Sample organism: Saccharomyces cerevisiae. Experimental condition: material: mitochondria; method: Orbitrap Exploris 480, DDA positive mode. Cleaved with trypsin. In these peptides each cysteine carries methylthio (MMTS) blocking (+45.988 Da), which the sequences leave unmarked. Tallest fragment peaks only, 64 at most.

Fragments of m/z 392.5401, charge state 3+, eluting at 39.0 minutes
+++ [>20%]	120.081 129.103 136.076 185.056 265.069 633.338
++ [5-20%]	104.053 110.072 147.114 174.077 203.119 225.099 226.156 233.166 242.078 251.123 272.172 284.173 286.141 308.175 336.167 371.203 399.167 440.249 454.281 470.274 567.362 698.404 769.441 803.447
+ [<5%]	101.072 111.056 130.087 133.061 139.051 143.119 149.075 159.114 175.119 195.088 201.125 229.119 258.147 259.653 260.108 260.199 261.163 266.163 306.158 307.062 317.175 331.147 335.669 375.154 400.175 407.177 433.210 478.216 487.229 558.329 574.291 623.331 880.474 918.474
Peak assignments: y1 +K (147.114) | y2 +L (260.199) | y4 +GH (454.281) | y5 +I (567.362) | y6 +M (698.404) | y7 +A (769.441) | b3 +FMQ (407.177) | b4 +A (478.216) | y1-H2O (129.103) | y1-NH3 (130.087) | y8-NH3 (880.474) | a2 (251.123) | internal IGH (308.175) | internal MQA (331.147) | immonium Q (101.072) | immonium M (104.053) | immonium H (110.072) | immonium F (120.081)
Proposed sequence: FMQAMIGHLK
Confidence: probable, 95%
Modifications: none; Formula: C53H86N14O12S2; Mass error: -0.5 ppm; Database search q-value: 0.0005; Protein match: Flavohemoprotein (YHB1, P39676); Protein's organism: Saccharomyces cerevisiae; Precursor neutral mass: 1174.598 Da; Specificity: one end was not made by the enzyme